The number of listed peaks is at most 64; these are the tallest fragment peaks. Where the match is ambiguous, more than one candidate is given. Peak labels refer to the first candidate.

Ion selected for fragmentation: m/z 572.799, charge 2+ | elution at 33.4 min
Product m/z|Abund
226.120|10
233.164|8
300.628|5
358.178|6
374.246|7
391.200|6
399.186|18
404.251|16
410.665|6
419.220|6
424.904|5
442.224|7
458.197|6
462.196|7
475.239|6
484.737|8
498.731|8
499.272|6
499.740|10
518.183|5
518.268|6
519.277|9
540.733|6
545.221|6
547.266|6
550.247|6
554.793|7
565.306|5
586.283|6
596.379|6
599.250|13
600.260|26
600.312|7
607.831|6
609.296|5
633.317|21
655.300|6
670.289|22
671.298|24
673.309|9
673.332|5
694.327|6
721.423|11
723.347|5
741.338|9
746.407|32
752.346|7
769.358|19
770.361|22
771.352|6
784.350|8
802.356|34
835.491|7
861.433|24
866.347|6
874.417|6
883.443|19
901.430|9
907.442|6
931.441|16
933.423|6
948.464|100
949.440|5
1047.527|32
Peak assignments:
ion	m/z
y3 +KEK	404.251
y4 +D	519.277
y5 +N	633.317
y6 +I	746.407
y7 +D	861.433
y8 +S	948.464
y9 +V	1047.527
b4	399.186
b7 +IND	741.338
b9^2 +KE	499.740
y8-NH3	931.441
b6-NH3	609.296
Proposed peptide: PVSDINDKEK
Certainty: confident
Formula: C48H81N13O19
Monoisotopic mass: 1143.5772 Da
Bond coverage: 8 of 9
Source protein: Amidophosphoribosyltransferase (PPAT, Q06203)
Organism: Homo sapiens
Measured neutral mass: 1143.583 Da
Termini: one end was not made by the enzyme

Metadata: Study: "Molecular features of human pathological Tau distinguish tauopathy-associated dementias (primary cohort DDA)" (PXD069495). The specimen is from Homo sapiens. Sample details: material: cerebral cortex; clinical group: chronic traumatic encephalopathy; extract: sarkosyl-insoluble fraction. Peptides were produced with trypsin as the protease. Instrument = timsTOF Pro.